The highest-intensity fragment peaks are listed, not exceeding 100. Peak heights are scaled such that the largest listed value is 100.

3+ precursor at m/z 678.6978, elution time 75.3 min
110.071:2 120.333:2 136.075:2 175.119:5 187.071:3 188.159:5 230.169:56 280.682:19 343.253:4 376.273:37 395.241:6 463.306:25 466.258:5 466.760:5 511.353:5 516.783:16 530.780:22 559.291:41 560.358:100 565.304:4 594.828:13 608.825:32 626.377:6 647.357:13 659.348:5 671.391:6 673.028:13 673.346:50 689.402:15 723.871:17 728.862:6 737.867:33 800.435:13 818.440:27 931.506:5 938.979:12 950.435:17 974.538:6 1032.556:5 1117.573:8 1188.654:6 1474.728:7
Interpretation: [TMT6plex]-RGISSSNEGVEEPSK[TMT6plex]
Reliability: 0.99
Modified residues: a TMT 6/10/11-plex tag on the N-terminus and a TMT 6/10/11-plex tag on K15 | Chemical formula: C79[13C]8H146N22[15N]2O31 | Matched intensity: 80% | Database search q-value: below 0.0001 | Neutral mass: 2033.072 Da
Fragment annotation:
mz,ion
187.071,int EG
230.169,tag ion
280.682,y3(2+)
376.273,y1
463.306,y2
466.258,b7(2+)
466.760,b7(2+) 13C
530.780,b8(2+)
559.291,b9(2+)
560.358,y3
608.825,b10(2+)
626.377,b4-NH3
671.391,y4-H2O
673.028,prec-NH3(3+)
673.346,b11(2+)
689.402,y4
728.862,b12-H2O(2+)
737.867,b12(2+)
800.435,b6-NH3
818.440,y5
931.506,b7
974.538,y7
1117.573,b9
1474.728,b12

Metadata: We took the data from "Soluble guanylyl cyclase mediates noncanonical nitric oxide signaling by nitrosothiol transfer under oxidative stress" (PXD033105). Organisms in this study: Mus musculus and Rattus norvegicus. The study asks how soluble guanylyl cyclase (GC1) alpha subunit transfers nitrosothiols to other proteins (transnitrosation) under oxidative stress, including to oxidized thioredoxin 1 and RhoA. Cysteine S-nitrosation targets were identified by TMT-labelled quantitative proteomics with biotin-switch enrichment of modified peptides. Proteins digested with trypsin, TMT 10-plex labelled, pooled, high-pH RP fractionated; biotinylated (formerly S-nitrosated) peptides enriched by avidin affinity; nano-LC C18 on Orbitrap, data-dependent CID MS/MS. Peptides were generated by digestion with trypsin. Tandem mass spectra were obtained on Q Exactive HF.